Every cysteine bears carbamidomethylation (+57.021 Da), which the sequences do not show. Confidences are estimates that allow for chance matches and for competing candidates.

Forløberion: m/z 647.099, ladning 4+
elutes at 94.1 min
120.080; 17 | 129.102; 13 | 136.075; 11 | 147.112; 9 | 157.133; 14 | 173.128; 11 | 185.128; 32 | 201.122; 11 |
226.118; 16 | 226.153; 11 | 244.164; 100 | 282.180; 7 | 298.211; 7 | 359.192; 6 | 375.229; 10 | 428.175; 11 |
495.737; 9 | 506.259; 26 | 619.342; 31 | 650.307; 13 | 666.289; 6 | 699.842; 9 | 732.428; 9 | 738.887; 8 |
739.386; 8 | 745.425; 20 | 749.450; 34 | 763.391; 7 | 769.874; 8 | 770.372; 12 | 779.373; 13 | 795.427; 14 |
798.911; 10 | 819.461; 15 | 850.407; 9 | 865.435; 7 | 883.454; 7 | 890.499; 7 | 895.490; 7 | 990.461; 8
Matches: {"LALPQSDASLLSRDEVASLLFDPK": 0.99}
Mods: none; Elemental formula: C115H189N29O38; Calculated monoisotopic mass: 2584.3748 Da; Matched intensity: 72%; Bonds covered: 15 of 23; Protein: HEAT repeat-containing protein 1 (HEATR1, Q9H583); Position in protein: 11-34; Taxon: Homo sapiens; Precursor neutral mass: 2584.367 Da
Matched peaks:
147.112 y1 +K
244.164 y2 +P
359.192 y3 +D
506.259 y4 +F
619.342 y5 +L
732.428 y6 +L
819.461 y7 +S
890.499 y8 +A
738.887 y13++
795.427 y14++ +L
895.490 y16++ +SL
763.391 y21+++
185.128 b2 +LA
298.211 b3 +L
883.454 b9
798.911 b15++
129.102 y1-H2O
226.153 y2-H2O
865.435 b9-H2O
157.133 a2
173.128 internal SL-CO
201.122 internal SL
226.118 internal PQ
282.180 internal ALP
428.175 internal PQSD
120.080 imm F
739.386 y13++ M+1

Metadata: This sample is of Homo sapiens origin. For digestion, trypsin was used. Ions fragmented via HCD.